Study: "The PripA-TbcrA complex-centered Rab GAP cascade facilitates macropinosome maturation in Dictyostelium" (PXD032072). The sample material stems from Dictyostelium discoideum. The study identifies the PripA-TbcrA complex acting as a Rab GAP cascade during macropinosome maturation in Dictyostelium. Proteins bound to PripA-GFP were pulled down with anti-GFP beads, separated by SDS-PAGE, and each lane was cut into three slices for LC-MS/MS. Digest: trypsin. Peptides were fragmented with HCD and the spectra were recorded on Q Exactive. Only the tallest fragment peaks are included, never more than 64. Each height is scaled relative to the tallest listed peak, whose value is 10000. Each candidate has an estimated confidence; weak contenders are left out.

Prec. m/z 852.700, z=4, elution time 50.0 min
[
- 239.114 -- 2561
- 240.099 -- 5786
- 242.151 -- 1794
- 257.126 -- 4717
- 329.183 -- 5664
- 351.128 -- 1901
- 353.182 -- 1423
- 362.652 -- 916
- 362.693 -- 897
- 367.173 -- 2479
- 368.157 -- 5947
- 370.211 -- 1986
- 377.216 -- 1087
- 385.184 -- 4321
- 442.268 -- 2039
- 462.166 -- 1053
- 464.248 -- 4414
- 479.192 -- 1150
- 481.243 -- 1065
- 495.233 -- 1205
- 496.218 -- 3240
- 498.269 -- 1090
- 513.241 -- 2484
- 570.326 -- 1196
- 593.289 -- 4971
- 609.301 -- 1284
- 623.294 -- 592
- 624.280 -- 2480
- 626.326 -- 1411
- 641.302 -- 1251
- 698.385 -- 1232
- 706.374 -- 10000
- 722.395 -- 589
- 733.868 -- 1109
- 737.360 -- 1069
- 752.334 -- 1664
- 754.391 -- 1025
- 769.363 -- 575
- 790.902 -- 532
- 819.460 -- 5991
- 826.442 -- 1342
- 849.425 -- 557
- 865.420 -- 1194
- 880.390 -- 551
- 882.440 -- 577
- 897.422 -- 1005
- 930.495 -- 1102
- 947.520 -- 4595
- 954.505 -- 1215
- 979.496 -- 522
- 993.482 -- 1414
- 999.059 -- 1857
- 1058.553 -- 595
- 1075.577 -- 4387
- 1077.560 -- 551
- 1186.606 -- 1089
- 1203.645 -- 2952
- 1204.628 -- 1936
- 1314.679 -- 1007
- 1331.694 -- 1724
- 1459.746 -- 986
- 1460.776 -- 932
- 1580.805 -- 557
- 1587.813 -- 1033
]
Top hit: SLQIQQQQQQQQLLQQQQQQQILESTTR
Chance of being right: 99%
Elemental formula: C141H239N47O51
Intensity explained: 58%
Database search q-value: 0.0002
Protein match: PH domain-containing protein DDB_G0275795 (DDB_G0275795, Q1ZXL0)
Taxon: Dictyostelium discoideum
Neutral mass: 3406.771 Da
Peak annotations: 377.216 -> y3; 464.248 -> y4; 593.289 -> y5; 706.374 -> y6; 819.460 -> y7; 947.520 -> y8; 1075.577 -> y9; 1203.645 -> y10; 1331.694 -> y11; 1459.746 -> y12; 1587.813 -> y13; 329.183 -> b3; 442.268 -> b4; 570.326 -> b5; 698.385 -> b6; 826.442 -> b7; 954.505 -> b8; 930.495 -> y8-17; 1058.553 -> y9-17; 1186.606 -> y10-17; 1314.679 -> y11-17; 242.151 -> int(LQ); 257.126 -> int(QQ); 370.211 -> int(QIQ); 385.184 -> int(QQQ); 498.269 -> int(QIQQ); 513.241 -> int(QQQQ)